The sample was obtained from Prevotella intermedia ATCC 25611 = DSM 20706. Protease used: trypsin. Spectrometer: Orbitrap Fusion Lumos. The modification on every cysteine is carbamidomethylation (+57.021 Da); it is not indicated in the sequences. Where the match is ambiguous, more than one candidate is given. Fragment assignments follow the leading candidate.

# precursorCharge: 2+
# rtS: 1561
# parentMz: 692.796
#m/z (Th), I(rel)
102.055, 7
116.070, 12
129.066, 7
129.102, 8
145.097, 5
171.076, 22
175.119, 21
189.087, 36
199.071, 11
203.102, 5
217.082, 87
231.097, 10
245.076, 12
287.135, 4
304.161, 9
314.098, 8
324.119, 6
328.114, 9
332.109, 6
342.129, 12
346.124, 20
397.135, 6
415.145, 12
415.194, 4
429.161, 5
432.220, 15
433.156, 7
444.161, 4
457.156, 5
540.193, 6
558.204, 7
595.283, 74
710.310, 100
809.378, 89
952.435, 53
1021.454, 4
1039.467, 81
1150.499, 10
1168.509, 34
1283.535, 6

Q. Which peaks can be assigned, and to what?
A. 102.06 = immonium E, 175.12 = y1, 189.09 = a2, 199.07 = b2-18, 203.10 = ET-28 internal, 217.08 = b2, 231.10 = ET internal, 245.08 = DE internal, 287.14 = y2-17, 304.16 = y2, 328.11 = b3-18, 346.12 = b3, 415.19 = y3-17, 429.16 = b4-18, 432.22 = y3, 558.20 = b5-18, 595.28 = y4, 710.31 = y5, 809.38 = y6, 1021.45 = y8-18, 1039.47 = y8, 1150.50 = y9-18, 1168.51 = y9, 1283.54 = y10

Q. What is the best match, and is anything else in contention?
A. TDETEVDYQER
ID confidence: high, 99%

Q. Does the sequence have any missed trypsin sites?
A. None present.

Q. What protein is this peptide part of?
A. Por secretion system protein porV (porV, A0A0S3UL76), residues 268 to 278.

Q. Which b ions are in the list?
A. b2 and b3.